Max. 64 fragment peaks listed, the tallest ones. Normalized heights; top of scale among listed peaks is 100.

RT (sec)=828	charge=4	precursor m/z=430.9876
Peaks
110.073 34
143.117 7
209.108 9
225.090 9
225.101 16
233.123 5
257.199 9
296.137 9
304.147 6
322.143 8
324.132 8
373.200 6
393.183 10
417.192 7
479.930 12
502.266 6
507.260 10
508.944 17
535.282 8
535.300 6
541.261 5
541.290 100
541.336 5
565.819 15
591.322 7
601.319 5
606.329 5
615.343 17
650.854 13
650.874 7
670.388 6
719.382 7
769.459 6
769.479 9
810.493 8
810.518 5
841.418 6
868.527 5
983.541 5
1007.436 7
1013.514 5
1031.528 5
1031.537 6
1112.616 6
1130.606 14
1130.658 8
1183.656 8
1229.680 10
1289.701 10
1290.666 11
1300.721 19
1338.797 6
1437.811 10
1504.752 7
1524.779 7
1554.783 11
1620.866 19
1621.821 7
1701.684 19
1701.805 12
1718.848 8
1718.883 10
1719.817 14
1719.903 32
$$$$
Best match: VPSHAVVARTVGGKEDV
Certainty: near certain
Other possibilities: none close
Chemical formula: C74H125N23O24
Monoisotopic mass: 1719.9268 Da
Precursor mass error: -3.2 ppm
Explained intensity: 51%
Bond coverage: 8 of 16
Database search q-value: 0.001
Source protein: Serotransferrin (TF, Q29443)
Neutral mass: 1719.921 Da
Interpreted peaks:
1031.537 y10
1130.606 y11
565.819 y11 2+
1229.680 y12
615.343 y12 2+
1300.721 y13
650.874 y13 2+
1437.811 y14
719.382 y14 2+
479.930 y14 3+
1524.779 y15
508.944 y15 3+
1621.821 y16
541.290 y16 3+
591.322 b6
535.282 b16 3+
1013.514 y10-H2O
507.260 y10-H2O 2+
1112.616 y11-H2O
606.329 y12-H2O 2+
225.101 int(SH)
296.137 int(SHA)
393.183 int(PSHA)
110.073 imm H

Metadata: organism=Homo sapiens. Recorded for this sample: run type: fraction series; strain: IHW09043; material: HLA-homozygous B lymphoblastoid cells; medium: RPMI with 15% fetal bovine serum and sodium pyruvate; extract: HLA-DQ-bound peptides (SPVL3 antibody affinity eluate); fraction: RP-HPLC fraction 17. These peptides were analyzed without prior protease digestion. Mass spectrometer used: TripleTOF 5600.